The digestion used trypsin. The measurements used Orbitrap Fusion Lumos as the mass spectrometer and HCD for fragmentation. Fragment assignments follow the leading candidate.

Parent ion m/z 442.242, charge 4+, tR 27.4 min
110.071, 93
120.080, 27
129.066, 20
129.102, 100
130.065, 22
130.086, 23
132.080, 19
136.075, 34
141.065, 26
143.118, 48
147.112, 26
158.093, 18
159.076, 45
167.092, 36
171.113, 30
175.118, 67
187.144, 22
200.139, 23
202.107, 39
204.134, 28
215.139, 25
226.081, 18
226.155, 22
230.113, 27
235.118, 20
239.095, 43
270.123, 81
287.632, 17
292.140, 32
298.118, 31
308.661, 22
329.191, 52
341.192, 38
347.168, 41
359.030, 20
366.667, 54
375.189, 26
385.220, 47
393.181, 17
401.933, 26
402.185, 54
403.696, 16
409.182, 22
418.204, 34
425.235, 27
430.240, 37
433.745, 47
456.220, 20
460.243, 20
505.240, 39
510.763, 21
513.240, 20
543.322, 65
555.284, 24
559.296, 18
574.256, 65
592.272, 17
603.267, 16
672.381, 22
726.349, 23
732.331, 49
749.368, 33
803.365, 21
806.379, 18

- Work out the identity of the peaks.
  {"y1 +K": 147.112, "y2 +G": 204.134, "y3 +H": 341.192, "y4 +D": 456.220, "y5 +V": 555.284, "y6 +H(+57.02)": 749.368, "y6++": 375.189, "y7 +G": 806.379, "y7++": 403.696, "y8++ +I": 460.243, "y9++ +T": 510.763, "b2 +KP": 226.155, "y1-H2O": 129.102, "y1-NH3": 130.086, "y6-NH3": 732.331, "b5-NH3": 559.296, "b6-NH3": 672.381, "int. H(+57.02)VD": 409.182, "imm(H)": 110.071}

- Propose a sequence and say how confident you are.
  KPHVNIGTIGH(+57.02)VDHGK (high)

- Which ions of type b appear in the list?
  b2.

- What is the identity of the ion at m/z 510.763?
  m/z 510.763 is due to y9++, that is, the last 9 residues (TIGHVDHGK), charge 2+.